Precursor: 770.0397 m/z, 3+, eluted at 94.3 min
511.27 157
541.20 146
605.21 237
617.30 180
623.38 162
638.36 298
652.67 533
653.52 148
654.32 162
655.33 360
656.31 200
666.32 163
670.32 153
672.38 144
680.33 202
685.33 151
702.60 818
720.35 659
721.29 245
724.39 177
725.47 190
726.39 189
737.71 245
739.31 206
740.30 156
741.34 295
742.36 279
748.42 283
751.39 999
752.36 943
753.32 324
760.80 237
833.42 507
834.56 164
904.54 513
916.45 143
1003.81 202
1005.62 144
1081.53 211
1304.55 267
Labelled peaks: y5 = 605.21, y6 = 720.35, y7 = 833.42, y8 = 904.54, b10 = 1005.62, b12++ = 617.30, b13 = 1304.55, b13++ = 652.67, b14++ = 702.60, b15++ = 737.71, b9-H2O = 916.45, y6 iso1 = 721.29, y7 iso1 = 834.56
Likeliest peptide: SGETEDTTIADLAVALDC(cam)GQIK via the M+1 peak
Reliability: moderate, 80%
Next best: n/a

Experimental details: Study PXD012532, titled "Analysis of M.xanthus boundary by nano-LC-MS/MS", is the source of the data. Sample organism: Myxococcus xanthus DK 1622. The sample: strain: DK1622; material: colony cells from interaction zone; medium: CTT agar (1.5%); pairing: wild type with wild type (non-boundary); genotype: wild type. Enzyme used for proteolysis: trypsin. The instrument in this experiment was LTQ Orbitrap Velos; ions were fragmented by CID. MS2 resolution: low (0.5 m/z tolerance).